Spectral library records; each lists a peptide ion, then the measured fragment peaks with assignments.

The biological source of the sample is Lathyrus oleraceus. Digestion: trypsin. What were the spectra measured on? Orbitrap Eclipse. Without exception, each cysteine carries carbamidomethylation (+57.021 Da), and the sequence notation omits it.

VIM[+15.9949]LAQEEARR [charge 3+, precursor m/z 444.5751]
```text
x=120.081 | h=30
x=143.118 | h=35
x=169.134 | h=52
x=175.119 | h=79 | id=y(1)
x=180.102 | h=38
x=185.165 | h=273 | id=a(2)
x=197.129 | h=30
x=201.632 | h=19 | id=y(3)(2+)
x=213.160 | h=51 | id=b(2)
x=233.132 | h=46 | id=int. IM[+15.9949]-CO
x=233.165 | h=26
x=261.127 | h=39 | id=int. IM[+15.9949]
x=352.525 | h=23
x=360.196 | h=26 | id=b(3)
x=386.192 | h=21 | id=y(6)-NH3(2+)
x=390.220 | h=52
x=394.705 | h=39 | id=y(6)(2+)
x=402.258 | h=26 | id=y(3)
x=430.224 | h=155 | id=y(7)(2+)
x=486.765 | h=363 | id=y(8)(2+)
x=491.758 | h=40
x=493.245 | h=37
x=514.272 | h=37 | id=y(4)-NH3
x=514.772 | h=143
x=519.771 | h=58
x=528.284 | h=1000 | id=y(9)-CH4SO(2+)
x=531.300 | h=22 | id=y(4)
x=560.283 | h=363 | id=y(9)(2+)
x=584.826 | h=306 | id=y(10)-CH4SO(2+)
x=616.825 | h=70 | id=y(10)(2+)
x=628.378 | h=48
x=643.316 | h=48 | id=y(5)-NH3
x=660.342 | h=19 | id=y(5)
x=713.429 | h=21
x=717.378 | h=38
x=771.374 | h=49 | id=y(6)-NH3
x=842.411 | h=70 | id=y(7)-NH3
x=859.436 | h=26 | id=y(7)
x=881.445 | h=20
x=899.457 | h=25
```
Assignment confidence: near certain

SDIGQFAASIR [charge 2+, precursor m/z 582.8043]
```text
x=84.044 | h=36 | id=Imm-Q-NH3
x=84.080 | h=41
x=86.096 | h=256 | id=Imm-L/I
x=120.080 | h=180 | id=Imm-F
x=129.101 | h=110
x=130.085 | h=53
x=147.112 | h=63
x=157.060 | h=46
x=175.070 | h=45 | id=a(2)
x=175.118 | h=90 | id=y(1)
x=201.122 | h=77 | id=int. SI
x=203.065 | h=105 | id=b(2)
x=234.123 | h=238
x=262.118 | h=43
x=299.171 | h=68 | id=int. IGQ
x=316.150 | h=59 | id=b(3)
x=373.171 | h=37 | id=b(4)
x=375.234 | h=101 | id=y(3)
x=387.717 | h=56 | id=y(7)-H2O(2+)
x=390.196 | h=37
x=409.186 | h=59
x=446.273 | h=167 | id=y(4)
x=517.309 | h=347 | id=y(5)
x=550.763 | h=37
x=555.277 | h=38
x=564.412 | h=49
x=573.796 | h=37 | id=prec-H2O(2+)
x=580.284 | h=59
x=642.309 | h=96
x=664.378 | h=617 | id=y(6)
x=755.391 | h=75
x=756.395 | h=117
x=775.420 | h=55
x=792.437 | h=228 | id=y(7)
x=809.424 | h=40
x=832.430 | h=148 | id=y(8)-NH3
x=849.457 | h=1000 | id=y(8)
x=902.463 | h=59
x=903.464 | h=209
x=962.541 | h=91 | id=y(9)
```
Assignment confidence: near certain

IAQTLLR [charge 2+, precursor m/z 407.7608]
```text
x=72.081 | h=88
x=84.044 | h=114 | id=Imm-Q-NH3
x=84.081 | h=52
x=86.096 | h=1000 | id=Imm-L/I
x=101.071 | h=92 | id=Imm-Q
x=110.071 | h=72
x=120.081 | h=39
x=129.102 | h=80
x=130.065 | h=37
x=136.076 | h=335
x=157.134 | h=278 | id=a(2)
x=158.093 | h=37 | id=y(1)-NH3
x=175.087 | h=99
x=175.119 | h=264 | id=y(1)
x=185.129 | h=129 | id=b(2)
x=200.103 | h=39 | id=int. AQ
x=230.115 | h=35 | id=int. QT
x=235.145 | h=59
x=249.160 | h=62
x=271.177 | h=59 | id=y(2)-NH3
x=288.204 | h=94 | id=y(2)
x=297.691 | h=27
x=299.140 | h=27
x=306.696 | h=155 | id=y(5)-H2O(2+)
x=322.163 | h=71
x=325.188 | h=29
x=340.142 | h=28
x=377.215 | h=49
x=401.288 | h=103 | id=y(3)
x=414.195 | h=53
x=423.200 | h=31
x=502.336 | h=365 | id=y(4)
x=506.258 | h=116
x=612.383 | h=106 | id=y(5)-H2O
x=613.368 | h=133 | id=y(5)-NH3
x=630.394 | h=550 | id=y(5)
x=643.317 | h=152
x=683.421 | h=43 | id=y(6)-H2O
x=684.404 | h=49 | id=y(6)-NH3
x=701.431 | h=670 | id=y(6)
```
Assignment confidence: near certain

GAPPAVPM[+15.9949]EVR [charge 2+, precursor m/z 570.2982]
```text
x=86.096 | h=53
x=120.081 | h=92
x=129.102 | h=68
x=136.075 | h=86
x=143.118 | h=46
x=147.113 | h=50
x=169.097 | h=53
x=175.119 | h=76 | id=y(1)
x=187.144 | h=64
x=211.144 | h=44
x=221.128 | h=538
x=244.093 | h=47
x=249.123 | h=65
x=266.150 | h=48 | id=int. APP
x=268.165 | h=58 | id=int. PAV
x=274.187 | h=81 | id=y(2)
x=303.214 | h=106
x=324.229 | h=53
x=325.232 | h=69
x=349.208 | h=107
x=365.219 | h=95 | id=int. PPAV
x=425.744 | h=62 | id=y(8)-CH4SO(2+)
x=457.742 | h=243 | id=y(8)(2+)
x=464.235 | h=162
x=474.270 | h=417 | id=y(9)-CH4SO(2+)
x=506.269 | h=1000 | id=y(9)(2+)
x=572.774 | h=84
x=577.319 | h=100
x=583.320 | h=155 | id=y(5)-CH4SO
x=647.319 | h=274 | id=y(5)
x=648.356 | h=110
x=746.388 | h=47 | id=y(6)
x=752.357 | h=68
x=777.398 | h=88
x=817.423 | h=96 | id=y(7)
x=850.478 | h=249 | id=y(8)-CH4SO
x=874.414 | h=55
x=891.441 | h=298
x=914.476 | h=276 | id=y(8)
x=1047.482 | h=44
```
Assignment confidence: near certain

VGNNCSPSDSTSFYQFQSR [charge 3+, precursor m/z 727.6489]
```text
x=120.080 | h=480 | id=Imm-F
x=136.075 | h=361 | id=Imm-Y
x=175.119 | h=138 | id=y(1)
x=181.097 | h=69
x=199.180 | h=207
x=207.113 | h=102
x=262.151 | h=157 | id=y(2)
x=276.134 | h=66 | id=int. QF
x=283.144 | h=83
x=292.129 | h=109 | id=int. YQ
x=300.120 | h=95 | id=int. PSD
x=369.142 | h=68
x=385.184 | h=75 | id=b(4)
x=387.153 | h=96 | id=int. SPSD
x=390.209 | h=182 | id=y(3)
x=537.279 | h=584 | id=y(4)
x=545.214 | h=110 | id=b(5)
x=560.283 | h=75
x=615.223 | h=80 | id=b(6)-NH3
x=620.306 | h=74
x=631.316 | h=88
x=632.248 | h=142 | id=b(6)
x=646.653 | h=80
x=648.311 | h=155 | id=y(5)-NH3
x=652.656 | h=640
x=665.338 | h=687 | id=y(5)
x=786.379 | h=220
x=828.401 | h=1000 | id=y(6)
x=879.427 | h=182
x=893.440 | h=68
x=929.950 | h=130
x=931.361 | h=142 | id=b(9)
x=946.480 | h=269
x=954.537 | h=95
x=975.468 | h=474 | id=y(7)
x=978.479 | h=530
x=1000.381 | h=77 | id=b(10)-H2O
x=1062.502 | h=424 | id=y(8)
x=1163.547 | h=90 | id=y(9)
x=1188.461 | h=120 | id=b(12)-H2O
```
Assignment confidence: near certain

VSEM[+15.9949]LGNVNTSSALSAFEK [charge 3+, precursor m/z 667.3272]
```text
x=147.113 | h=84 | id=y(1)
x=159.113 | h=119 | id=a(2)
x=172.072 | h=72 | id=int. GN
x=187.108 | h=103 | id=b(2)
x=216.098 | h=87 | id=int. NT
x=258.145 | h=100 | id=y(2)-H2O
x=259.075 | h=111 | id=int. EM[+15.9949]-H2O
x=261.126 | h=70 | id=int. M[+15.9949]L
x=276.156 | h=134 | id=y(2)
x=277.086 | h=94 | id=int. EM[+15.9949]
x=298.140 | h=134 | id=b(3)-H2O
x=364.118 | h=156 | id=int. SEM[+15.9949]
x=423.225 | h=289 | id=y(3)
x=463.187 | h=207 | id=b(4)
x=477.203 | h=109 | id=int. SEM[+15.9949]L
x=494.263 | h=270 | id=y(4)
x=522.246 | h=115
x=531.255 | h=234
x=548.274 | h=134 | id=a(5)
x=568.784 | h=102 | id=y(11)-H2O(2+)
x=576.272 | h=182 | id=b(5)
x=581.295 | h=775 | id=y(5)
x=633.294 | h=83 | id=b(6)
x=683.338 | h=86 | id=b(7)-CH4SO
x=694.379 | h=698 | id=y(6)
x=729.329 | h=113 | id=b(7)-H2O
x=730.311 | h=163 | id=b(7)-NH3
x=747.338 | h=450 | id=b(7)
x=765.414 | h=569 | id=y(7)
x=782.405 | h=82 | id=b(8)-CH4SO
x=829.379 | h=97 | id=b(8)-NH3
x=834.430 | h=72 | id=y(8)-H2O
x=846.405 | h=318 | id=b(8)
x=852.448 | h=1000 | id=y(8)
x=939.480 | h=821 | id=y(9)
x=960.448 | h=98 | id=b(9)
x=1040.528 | h=423 | id=y(10)
x=1136.559 | h=257 | id=y(11)-H2O
x=1137.547 | h=171 | id=y(11)-NH3
x=1154.571 | h=234 | id=y(11)
```
Assignment confidence: near certain